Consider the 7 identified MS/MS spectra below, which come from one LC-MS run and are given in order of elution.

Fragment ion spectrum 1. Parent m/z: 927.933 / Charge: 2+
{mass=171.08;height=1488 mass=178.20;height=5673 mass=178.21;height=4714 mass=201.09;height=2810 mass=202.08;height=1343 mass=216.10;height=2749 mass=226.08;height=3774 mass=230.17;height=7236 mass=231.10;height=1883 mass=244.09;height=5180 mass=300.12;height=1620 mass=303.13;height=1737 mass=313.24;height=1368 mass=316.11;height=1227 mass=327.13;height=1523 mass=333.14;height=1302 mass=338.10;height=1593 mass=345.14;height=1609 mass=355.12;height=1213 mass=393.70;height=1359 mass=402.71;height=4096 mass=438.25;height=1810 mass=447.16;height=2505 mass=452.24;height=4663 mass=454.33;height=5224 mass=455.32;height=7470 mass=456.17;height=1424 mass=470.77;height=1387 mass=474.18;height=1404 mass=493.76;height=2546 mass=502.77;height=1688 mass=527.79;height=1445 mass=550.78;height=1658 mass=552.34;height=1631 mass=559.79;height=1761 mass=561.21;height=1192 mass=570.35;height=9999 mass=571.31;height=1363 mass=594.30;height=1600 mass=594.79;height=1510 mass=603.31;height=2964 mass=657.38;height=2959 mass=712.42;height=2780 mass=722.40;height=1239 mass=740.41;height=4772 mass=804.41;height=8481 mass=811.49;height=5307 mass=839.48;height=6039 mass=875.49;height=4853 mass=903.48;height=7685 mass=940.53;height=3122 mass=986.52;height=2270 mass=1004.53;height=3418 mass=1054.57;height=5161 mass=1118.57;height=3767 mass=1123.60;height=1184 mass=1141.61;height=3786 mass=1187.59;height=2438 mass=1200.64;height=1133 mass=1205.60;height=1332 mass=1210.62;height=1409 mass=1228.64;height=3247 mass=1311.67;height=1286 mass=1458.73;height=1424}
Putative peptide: K(tmt)PDSM(ox)VTNSSTENEA
How sure: probable
Calculated mass: 1853.8516 Da
Bond coverage: 9 of 14
Protein match: Cytoplasmic dynein 1 light intermediate chain 2 (Dync1li2, Q6PDL0)
Observed mass: 1853.851 Da
Matched peaks:
y3 333.14
b2 455.32
b3 570.35
b4 657.38
b5 804.41
b6 903.48
b7 1004.53
b7²⁺ 502.77
b8 1118.57
b8²⁺ 559.79
b9 1205.60
b9²⁺ 603.31
y2-H2O 201.09
y3-NH3 316.11
b3-H2O 552.34
b5-CH4SO 740.41
b6-CH4SO 839.48
b7-CH4SO 940.53
b7-H2O 986.52
b7-H2O²⁺ 493.76
b8-CH4SO 1054.57
b8-H2O²⁺ 550.78
b9-CH4SO 1141.61
b9-H2O 1187.59
b9-H2O²⁺ 594.30
b9-NH3²⁺ 594.79
b10-CH4SO 1228.64
b12-CH4SO 1458.73
a6 875.49
int. PDS 300.12
int. TNS 303.13
int. TEN-H2O 327.13
int. TEN 345.14
int. PDSM(ox) 447.16
int. TENE 474.18
whole tag 230.17

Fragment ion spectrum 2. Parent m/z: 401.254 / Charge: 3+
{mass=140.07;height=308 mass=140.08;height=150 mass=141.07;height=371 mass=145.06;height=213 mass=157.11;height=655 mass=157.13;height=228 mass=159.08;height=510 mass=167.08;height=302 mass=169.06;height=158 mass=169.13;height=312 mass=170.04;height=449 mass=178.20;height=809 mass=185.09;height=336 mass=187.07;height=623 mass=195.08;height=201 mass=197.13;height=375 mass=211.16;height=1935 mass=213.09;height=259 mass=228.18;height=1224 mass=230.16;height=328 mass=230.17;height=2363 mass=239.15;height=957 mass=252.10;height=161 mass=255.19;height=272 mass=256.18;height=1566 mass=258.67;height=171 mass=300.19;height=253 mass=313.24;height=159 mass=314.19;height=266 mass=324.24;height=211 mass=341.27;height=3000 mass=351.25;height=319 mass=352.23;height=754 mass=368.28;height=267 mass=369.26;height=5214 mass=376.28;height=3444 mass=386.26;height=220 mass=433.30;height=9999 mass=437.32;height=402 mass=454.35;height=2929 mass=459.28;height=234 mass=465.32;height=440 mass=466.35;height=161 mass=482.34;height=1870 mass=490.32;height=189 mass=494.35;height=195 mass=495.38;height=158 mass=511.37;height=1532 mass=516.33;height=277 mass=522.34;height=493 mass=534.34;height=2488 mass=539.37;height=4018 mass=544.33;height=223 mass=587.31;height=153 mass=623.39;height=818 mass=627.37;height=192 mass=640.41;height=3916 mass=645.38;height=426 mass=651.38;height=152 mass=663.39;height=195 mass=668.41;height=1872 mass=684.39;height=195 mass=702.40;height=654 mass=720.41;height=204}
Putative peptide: RVLLGETGK(tmt)
How sure: confident
Calculated mass: 1200.7393 Da
Bond coverage: 7 of 8
Protein match: Small ribosomal subunit protein uS17 (Rps11, P62281)
Observed mass: 1200.740 Da
Matched peaks:
y1 376.28
y2 433.30
y3 534.34
y4 663.39
y5 720.41
b2 256.18
b3 369.26
b4 482.34
b5 539.37
b6 668.41
y3-H2O 516.33
y3-H2O²⁺ 258.67
y4-H2O 645.38
y5-H2O 702.40
b2-NH3 239.15
b3-H2O 351.25
b3-NH3 352.23
b4-NH3 465.32
b5-NH3 522.34
b6-NH3 651.38
a2 228.18
a3 341.27
a4 454.35
a5 511.37
a6 640.41
int. TG-H2O 141.07
int. TG 159.08
int. GE-H2O 169.06
int. GE 187.07
whole tag 230.17

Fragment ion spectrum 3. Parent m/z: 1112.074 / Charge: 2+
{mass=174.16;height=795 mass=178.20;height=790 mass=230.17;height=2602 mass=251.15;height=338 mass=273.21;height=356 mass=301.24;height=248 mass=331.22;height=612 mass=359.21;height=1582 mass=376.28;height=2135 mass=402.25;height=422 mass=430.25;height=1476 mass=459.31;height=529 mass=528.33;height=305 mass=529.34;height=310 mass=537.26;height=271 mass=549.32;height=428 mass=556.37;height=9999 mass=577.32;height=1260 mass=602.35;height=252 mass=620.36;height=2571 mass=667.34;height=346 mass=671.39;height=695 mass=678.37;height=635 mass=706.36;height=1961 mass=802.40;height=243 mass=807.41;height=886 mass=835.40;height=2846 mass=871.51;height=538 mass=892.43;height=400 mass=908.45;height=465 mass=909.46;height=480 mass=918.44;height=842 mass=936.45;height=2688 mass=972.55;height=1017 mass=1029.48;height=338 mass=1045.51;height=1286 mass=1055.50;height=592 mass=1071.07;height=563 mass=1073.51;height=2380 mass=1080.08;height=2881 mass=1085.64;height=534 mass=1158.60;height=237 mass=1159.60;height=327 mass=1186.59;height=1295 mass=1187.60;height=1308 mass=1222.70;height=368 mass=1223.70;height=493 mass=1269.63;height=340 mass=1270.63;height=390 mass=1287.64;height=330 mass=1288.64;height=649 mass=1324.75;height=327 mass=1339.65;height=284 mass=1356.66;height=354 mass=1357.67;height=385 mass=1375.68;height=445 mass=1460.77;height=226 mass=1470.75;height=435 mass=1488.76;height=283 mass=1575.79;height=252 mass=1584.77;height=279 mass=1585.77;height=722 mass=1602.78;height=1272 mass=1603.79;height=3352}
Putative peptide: (tmt)-EAFEETHLTSLDPM(ox)K(tmt) isolated at M+1
How sure: probable
Calculated mass: 2221.1342 Da
Bond coverage: 11 of 14
Protein match: Pyridoxine-5'-phosphate oxidase (Pnpo, Q91XF0)
Observed mass: 2222.133 Da (M+1 peak)
Matched peaks:
y1 376.28
y3 620.36
b1 359.21
b2 430.25
b3 577.32
b4 706.36
b5 835.40
b6 936.45
b7 1073.51
b7²⁺ 537.26
b8 1186.59
b9 1287.64
b12 1602.78
y2-CH4SO 459.31
y3-CH4SO 556.37
y3-H2O 602.35
y4-CH4SO 671.39
y6-CH4SO 871.51
y7-CH4SO 972.55
y8-CH4SO 1085.64
y9-CH4SO 1222.70
b6-H2O 918.44
b7-H2O 1055.50
b9-H2O 1269.63
b10-H2O 1356.66
b12-H2O 1584.77
a1 331.22
a2 402.25
a3 549.32
a4 678.37
a5 807.41
a6 908.45
a7 1045.51
a8 1158.60
int. HL 251.15
whole tag 230.17
a6 isotope 909.46
a8 isotope 1159.60
b8 isotope 1187.60
y9-CH4SO isotope 1223.70
b9-H2O isotope 1270.63
b9 isotope 1288.64
b10-H2O isotope 1357.67
b12-H2O isotope 1585.77
b12 isotope 1603.79

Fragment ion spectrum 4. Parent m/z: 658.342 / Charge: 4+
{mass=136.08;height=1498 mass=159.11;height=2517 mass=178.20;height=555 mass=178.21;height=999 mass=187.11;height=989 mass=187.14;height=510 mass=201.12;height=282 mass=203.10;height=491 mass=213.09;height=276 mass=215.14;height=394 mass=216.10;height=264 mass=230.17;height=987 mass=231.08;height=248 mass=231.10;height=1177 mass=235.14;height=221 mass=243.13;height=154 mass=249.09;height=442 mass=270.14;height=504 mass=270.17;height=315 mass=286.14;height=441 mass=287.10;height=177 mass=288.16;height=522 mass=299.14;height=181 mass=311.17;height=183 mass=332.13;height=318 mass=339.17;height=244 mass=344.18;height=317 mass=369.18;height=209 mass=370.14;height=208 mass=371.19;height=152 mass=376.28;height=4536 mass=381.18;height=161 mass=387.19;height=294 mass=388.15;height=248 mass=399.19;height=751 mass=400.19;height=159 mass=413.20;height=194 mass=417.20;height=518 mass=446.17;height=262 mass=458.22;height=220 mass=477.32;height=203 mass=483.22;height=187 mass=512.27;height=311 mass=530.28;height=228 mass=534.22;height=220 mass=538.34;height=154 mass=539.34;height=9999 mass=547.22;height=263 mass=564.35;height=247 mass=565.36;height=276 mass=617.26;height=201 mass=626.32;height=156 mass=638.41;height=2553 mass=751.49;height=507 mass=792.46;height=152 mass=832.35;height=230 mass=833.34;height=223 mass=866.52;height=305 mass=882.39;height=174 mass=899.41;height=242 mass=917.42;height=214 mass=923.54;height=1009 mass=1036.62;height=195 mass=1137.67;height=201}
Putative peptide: SVTELNGDTITNTM(ox)TLGDIVYK(tmt)
How sure: confident
Calculated mass: 2629.3360 Da
Bond coverage: 13 of 21
Protein match: Fatty acid-binding protein, liver (Fabp1, P12710)
Observed mass: 2629.339 Da
Matched peaks:
y1 376.28
y2 539.34
y2²⁺ 270.17
y3 638.41
y4 751.49
y5 866.52
y6 923.54
y7 1036.62
y8 1137.67
b2 187.11
b3 288.16
b4 417.20
b5 530.28
b9 917.42
b3-H2O 270.14
b4-H2O 399.19
b5-H2O 512.27
b6-H2O 626.32
b9-H2O 899.41
a2 159.11
int. TI-CO 187.14
int. VT 201.12
int. TE-CO 203.10
int. TE-H2O 213.09
int. TI 215.14
int. TN 216.10
int. TM(ox)-H2O 231.08
int. TE 231.10
int. EL 243.13
int. TM(ox) 249.09
int. LGD 286.14
int. NGD 287.10
int. TEL 344.18
int. GDTI 387.19
int. NGDT 388.15
int. TELN 458.22
immonium Y 136.08
whole tag 230.17

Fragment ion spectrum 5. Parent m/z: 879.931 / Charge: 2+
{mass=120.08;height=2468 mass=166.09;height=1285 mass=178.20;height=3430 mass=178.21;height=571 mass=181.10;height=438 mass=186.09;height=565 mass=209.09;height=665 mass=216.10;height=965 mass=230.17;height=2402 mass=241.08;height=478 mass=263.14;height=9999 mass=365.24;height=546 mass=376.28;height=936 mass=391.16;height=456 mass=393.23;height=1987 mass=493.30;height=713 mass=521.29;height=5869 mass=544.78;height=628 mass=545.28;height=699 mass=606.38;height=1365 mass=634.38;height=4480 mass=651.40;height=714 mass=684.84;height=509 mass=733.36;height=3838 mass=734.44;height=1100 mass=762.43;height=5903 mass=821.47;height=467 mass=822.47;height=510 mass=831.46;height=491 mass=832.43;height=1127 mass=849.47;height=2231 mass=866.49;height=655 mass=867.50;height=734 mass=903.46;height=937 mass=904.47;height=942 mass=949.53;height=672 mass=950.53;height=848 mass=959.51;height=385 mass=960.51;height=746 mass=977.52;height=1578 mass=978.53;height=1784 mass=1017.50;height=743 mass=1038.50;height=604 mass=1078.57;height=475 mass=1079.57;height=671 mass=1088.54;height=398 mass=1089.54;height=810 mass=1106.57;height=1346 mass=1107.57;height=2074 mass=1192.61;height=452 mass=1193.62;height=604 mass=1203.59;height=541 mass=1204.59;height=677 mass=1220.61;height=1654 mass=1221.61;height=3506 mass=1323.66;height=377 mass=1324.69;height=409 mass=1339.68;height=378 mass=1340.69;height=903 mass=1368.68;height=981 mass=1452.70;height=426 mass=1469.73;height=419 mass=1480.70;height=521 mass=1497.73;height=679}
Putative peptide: (tmt)-YQLQSQENFEPF
How sure: confident
Calculated mass: 1757.8464 Da
Bond coverage: 10 of 11
Protein match: Fatty acid-binding protein, liver (Fabp1, P12710)
Observed mass: 1757.847 Da
Matched peaks:
y1 166.09
y2 263.14
b1 393.23
b2 521.29
b3 634.38
b4 762.43
b5 849.47
b6 977.52
b7 1106.57
b8 1220.61
b5-H2O 831.46
b6-H2O 959.51
b7-NH3 1089.54
b8-NH3 1203.59
a1 365.24
a2 493.30
a3 606.38
a4 734.44
a5 821.47
a6 949.53
a7 1078.57
a8 1192.61
int. QS 216.10
int. ENF 391.16
immonium F 120.08
whole tag 230.17
b6 isotope 978.53
a8 isotope 1193.62
b8-NH3 isotope 1204.59

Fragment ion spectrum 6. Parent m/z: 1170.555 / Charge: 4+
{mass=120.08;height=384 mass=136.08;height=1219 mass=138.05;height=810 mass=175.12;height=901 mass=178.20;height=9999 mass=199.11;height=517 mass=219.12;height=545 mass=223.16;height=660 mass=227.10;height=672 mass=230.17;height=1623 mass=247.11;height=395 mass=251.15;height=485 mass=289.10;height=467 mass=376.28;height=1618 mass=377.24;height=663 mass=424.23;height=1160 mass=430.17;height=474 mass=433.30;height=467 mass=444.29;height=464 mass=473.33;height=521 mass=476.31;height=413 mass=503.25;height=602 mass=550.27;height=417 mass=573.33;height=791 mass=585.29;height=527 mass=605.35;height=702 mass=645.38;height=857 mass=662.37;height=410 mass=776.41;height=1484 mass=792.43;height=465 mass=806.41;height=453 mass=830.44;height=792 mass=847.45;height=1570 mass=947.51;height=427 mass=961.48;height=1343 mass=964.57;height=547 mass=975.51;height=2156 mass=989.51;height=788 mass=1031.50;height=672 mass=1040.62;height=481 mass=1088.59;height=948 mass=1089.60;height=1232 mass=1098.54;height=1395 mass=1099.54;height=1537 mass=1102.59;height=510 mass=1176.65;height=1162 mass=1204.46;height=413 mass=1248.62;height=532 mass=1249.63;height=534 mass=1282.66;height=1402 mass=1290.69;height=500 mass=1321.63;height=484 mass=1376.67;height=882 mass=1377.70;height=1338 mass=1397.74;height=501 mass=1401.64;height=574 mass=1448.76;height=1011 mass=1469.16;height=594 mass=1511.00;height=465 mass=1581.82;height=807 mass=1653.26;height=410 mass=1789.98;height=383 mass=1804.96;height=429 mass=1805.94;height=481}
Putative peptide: (tmt)-FVEGNAQLC(cam)QPEYIHIC(cam)DGSEEEYGQLLAHMQEEGVIR isolated at M+1
How sure: probable
Calculated mass: 4677.1777 Da
Bond coverage: 18 of 37
Protein match: Phosphoenolpyruvate carboxykinase, cytosolic [GTP] (Pck1, Q9Z2V4)
Observed mass: 4678.191 Da (M+1 peak)
Matched peaks:
y1 175.12
y4 444.29
y5 573.33
y7 830.44
y8 961.48
y9 1098.54
y10²⁺ 585.29
y11 1282.66
y36³⁺ 1401.64
b1 377.24
b2 476.31
b3 605.35
b4 662.37
b5 776.41
b6 847.45
b7 975.51
b8 1088.59
b9 1248.62
b10 1376.67
a7 947.51
int. PEYI 503.25
immonium F 120.08
immonium Y 136.08
whole tag 230.17
b8 isotope 1089.60
y9 isotope 1099.54
b9 isotope 1249.63

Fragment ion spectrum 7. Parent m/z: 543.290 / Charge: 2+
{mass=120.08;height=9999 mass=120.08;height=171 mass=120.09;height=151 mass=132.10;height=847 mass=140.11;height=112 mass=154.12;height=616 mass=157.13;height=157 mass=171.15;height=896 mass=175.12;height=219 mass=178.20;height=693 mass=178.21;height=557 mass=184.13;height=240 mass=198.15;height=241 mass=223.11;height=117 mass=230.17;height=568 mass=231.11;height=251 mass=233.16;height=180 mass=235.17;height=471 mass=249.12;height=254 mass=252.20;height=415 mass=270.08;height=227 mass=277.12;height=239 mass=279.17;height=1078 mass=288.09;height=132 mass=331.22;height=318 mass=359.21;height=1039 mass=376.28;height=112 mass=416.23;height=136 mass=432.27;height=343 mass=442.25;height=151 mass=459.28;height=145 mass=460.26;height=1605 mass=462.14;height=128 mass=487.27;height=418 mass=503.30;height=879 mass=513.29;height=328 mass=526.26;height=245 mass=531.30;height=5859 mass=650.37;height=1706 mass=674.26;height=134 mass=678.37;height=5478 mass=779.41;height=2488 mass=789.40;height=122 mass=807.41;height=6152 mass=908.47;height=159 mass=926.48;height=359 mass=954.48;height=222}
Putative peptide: (tmt)-ETAFEFL
How sure: confident
Calculated mass: 1084.5644 Da
Bond coverage: 6 of 6
Protein match: Malate dehydrogenase, cytoplasmic (Mdh1, P14152)
Observed mass: 1084.565 Da
Matched peaks:
y1 132.10
y2 279.17
b1 359.21
b2 460.26
b3 531.30
b4 678.37
b5 807.41
b6 954.48
b2-H2O 442.25
b3-H2O 513.29
b5-H2O 789.40
a1 331.22
a2 432.27
a3 503.30
a4 650.37
a5 779.41
a6 926.48
int. FE-CO 249.12
int. FE 277.12
immonium F 120.08
whole tag 230.17

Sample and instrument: Sample: Mus musculus. Protein cleavage by trypsin. Run on Orbitrap Fusion Lumos, fragmented with HCD.